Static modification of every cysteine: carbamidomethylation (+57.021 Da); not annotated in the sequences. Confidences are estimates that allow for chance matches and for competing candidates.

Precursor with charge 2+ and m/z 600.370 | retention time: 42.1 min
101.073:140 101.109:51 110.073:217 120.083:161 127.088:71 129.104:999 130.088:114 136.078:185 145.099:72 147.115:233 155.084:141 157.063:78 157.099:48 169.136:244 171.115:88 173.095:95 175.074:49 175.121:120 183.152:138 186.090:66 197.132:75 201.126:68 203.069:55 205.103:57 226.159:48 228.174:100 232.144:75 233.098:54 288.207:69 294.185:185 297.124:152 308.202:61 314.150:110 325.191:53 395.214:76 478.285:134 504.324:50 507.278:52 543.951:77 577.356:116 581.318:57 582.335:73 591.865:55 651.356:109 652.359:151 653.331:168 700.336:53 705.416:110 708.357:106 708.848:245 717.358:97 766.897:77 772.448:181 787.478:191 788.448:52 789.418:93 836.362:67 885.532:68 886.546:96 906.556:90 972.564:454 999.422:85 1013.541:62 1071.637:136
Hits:
#1 KVSIGNPPIFK	0.99
Mods: none | Elemental formula: C57H94N14O14 | Calculated mass: 1198.7074 Da | Matched intensity: 38% | Bond coverage: 7 of 10 | Protein match: Cell division protein DivIB (divIB, A0AAW8R8M2) | Location: 198-208
What each peak is: y1-H2O at 129.104, y9 at 972.564, y1 at 147.115, y2 at 294.185, y7 at 772.448, imm. F at 120.083, y10 at 1071.637, y1-NH3 at 130.088, b2 at 228.174, b9 at 906.556, b6-NH3 at 582.335, y8 at 885.532, int PPI at 308.202, a1 at 101.109, y4 at 504.324
Probable co-eluting peptide: LGPVQYEGNHQVFVGR, 3+, precursor 600.66. Ions: b2 at 171.115, y1 at 175.121, y2 at 232.144, y4 at 478.285, y5 at 577.356, y6 at 705.416, y9 at 1013.541

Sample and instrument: Sample details: material: bacterial cells; medium: meat simulation medium; time: exponential growth phase. Cleavage enzyme: trypsin. Note that the data were acquired on Q Exactive HF-X with HCD fragmentation.